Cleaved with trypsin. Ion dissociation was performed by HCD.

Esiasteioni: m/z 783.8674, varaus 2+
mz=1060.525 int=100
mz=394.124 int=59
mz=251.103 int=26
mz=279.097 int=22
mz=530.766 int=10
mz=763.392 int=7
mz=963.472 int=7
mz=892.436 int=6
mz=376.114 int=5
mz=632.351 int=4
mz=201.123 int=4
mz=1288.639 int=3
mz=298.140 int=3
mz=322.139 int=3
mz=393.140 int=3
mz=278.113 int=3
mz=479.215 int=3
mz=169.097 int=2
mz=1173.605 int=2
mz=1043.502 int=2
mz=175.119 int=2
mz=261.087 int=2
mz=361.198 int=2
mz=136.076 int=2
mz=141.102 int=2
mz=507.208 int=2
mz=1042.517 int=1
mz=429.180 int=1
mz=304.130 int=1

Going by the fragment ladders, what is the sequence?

The 2+ precursor at m/z 783.8674 corresponds to a neutral mass of 1565.720 Da.

y ladder as read from the C-terminus, with water plus a proton (19.018) as the base:
y1 175.119: +156.101 = R
y2 361.198: +186.079 = W
y? 632.351: +271.153 = a gap of unknown composition
y? 763.392: +131.041 = M
y? 892.436: +129.044 = E
y? 963.472: +71.036 = A
y? 1060.525: +97.053 = P
y? 1173.605: +113.080 = L/I
y? 1288.639: +115.034 = D
Whole peptide (MH+) minus the last y ion: 278.09 = a gap (could be D + Y, or M + M(+15.99), in either order)

The b ions, taken from the N-terminus, build up from a proton (1.007):
b2 279.097: +278.090 = a gap (could be D + Y, or F + M, or M + M(+15.99), in either order)
b3 394.124: +115.027 = D
b4 507.208: +113.084 = L/I

Putting the steps together: <278.090>DLPAEM<271.153>WR. This is not a full sequence. L stands for leucine or isoleucine, which have the same mass.

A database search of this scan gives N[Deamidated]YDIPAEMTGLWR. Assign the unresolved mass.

N[Deamidated]Y accounts for the 278.090 gap (calc. 278.090).
TGL accounts for the 271.153 gap (calc. 271.153).
The peptide's calculated mass is 1565.718 Da.

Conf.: confident
Fragment ions: imm. Y = 136.076, PA-CO internal = 141.102, PA internal = 169.097, y1 = 175.119, a2 = 251.103, b2-H2O = 261.087, b2 = 279.097, PAE internal = 298.140, y2 = 361.198, b3-H2O = 376.114, b3 = 394.124, PAEM internal = 429.180, a4 = 479.215, b4 = 507.208, y9^2 = 530.766, y5 = 632.351, y6 = 763.392, y7 = 892.436, y8 = 963.472, y9-H2O = 1042.517, y9-NH3 = 1043.502, y9 = 1060.525, y10 = 1173.605, y11 = 1288.639